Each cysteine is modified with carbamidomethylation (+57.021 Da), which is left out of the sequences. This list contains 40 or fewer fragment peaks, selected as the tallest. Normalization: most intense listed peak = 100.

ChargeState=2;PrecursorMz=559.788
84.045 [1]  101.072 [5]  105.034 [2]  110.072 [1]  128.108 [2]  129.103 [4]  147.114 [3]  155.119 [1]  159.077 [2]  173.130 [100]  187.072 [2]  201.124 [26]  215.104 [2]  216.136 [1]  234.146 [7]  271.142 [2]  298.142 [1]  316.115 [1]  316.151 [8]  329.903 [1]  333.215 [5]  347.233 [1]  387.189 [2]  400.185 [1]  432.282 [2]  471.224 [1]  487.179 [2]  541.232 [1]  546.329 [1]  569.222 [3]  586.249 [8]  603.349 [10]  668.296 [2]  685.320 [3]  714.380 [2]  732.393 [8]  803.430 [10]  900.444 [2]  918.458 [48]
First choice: TVDAEGNVVSK
Estimated probability: 99%
Modified residues: none
Molecular formula: C46H79N13O19
Explained intensity: 88%
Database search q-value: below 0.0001
Neutral mass: 1117.561 Da
Order not fixed by the main ion series: T1-V2
Ion assignments: 84.045: imm(E-H2O); 129.103: y1-H2O; 147.114: y1; 159.077: internal-DA-CO; 173.130: a2; 187.072: internal-DA; 201.124: b2; 215.104: internal-VD; 216.136: y2-H2O; 234.146: y2; 271.142: internal-GNV; 298.142: b3-H2O; 316.115: internal-DAE; 316.151: b3; 333.215: y3; 387.189: b4; 400.185: internal-EGNV; 432.282: y4; 546.329: y5; 603.349: y6; 714.380: y7-H2O; 732.393: y7; 803.430: y8; 900.444: y9-H2O; 918.458: y9

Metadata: Peptides were generated by digestion with trypsin. Analysis was carried out on Q Exactive.